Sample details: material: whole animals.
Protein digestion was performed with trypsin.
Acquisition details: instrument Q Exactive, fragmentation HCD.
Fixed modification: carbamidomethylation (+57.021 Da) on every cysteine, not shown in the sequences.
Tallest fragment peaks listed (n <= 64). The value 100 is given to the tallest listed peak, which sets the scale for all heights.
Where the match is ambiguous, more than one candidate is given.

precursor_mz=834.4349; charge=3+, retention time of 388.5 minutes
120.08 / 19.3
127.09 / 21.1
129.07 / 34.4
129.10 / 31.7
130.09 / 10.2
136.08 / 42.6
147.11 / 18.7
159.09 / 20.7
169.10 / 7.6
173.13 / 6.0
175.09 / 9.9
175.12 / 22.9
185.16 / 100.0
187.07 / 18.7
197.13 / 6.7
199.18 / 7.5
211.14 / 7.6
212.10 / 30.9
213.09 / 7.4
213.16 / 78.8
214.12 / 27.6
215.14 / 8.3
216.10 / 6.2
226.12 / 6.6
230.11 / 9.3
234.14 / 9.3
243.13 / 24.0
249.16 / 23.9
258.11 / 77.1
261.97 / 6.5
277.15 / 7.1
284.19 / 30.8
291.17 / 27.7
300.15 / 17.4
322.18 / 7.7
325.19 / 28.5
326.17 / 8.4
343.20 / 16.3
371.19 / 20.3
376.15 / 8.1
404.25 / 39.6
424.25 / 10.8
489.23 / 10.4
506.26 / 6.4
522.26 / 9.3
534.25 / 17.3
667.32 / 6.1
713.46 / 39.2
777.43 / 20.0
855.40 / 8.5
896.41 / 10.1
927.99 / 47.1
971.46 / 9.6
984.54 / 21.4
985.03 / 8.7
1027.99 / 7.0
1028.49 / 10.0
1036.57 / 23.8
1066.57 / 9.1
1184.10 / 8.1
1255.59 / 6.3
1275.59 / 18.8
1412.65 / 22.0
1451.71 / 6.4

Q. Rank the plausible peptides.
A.
1. AGELYIWDLNQVDRDPLVIGSK [probable, 90%]

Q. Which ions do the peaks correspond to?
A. y1 = 147.11; y2 = 234.14; y3 = 291.17; y4 = 404.25; y7 = 713.46; y14^2 = 777.43; y16^2 = 927.99; y17^2 = 984.54; b2 = 129.07; b3 = 258.11; b4 = 371.19; b5 = 534.25; y1-18 = 129.10; y1-17 = 130.09; a3 = 230.11; a4 = 343.20; a5 = 506.26; internal GEL = 300.15; internal DPL = 326.17; imm(Y) = 136.08; imm(W) = 159.09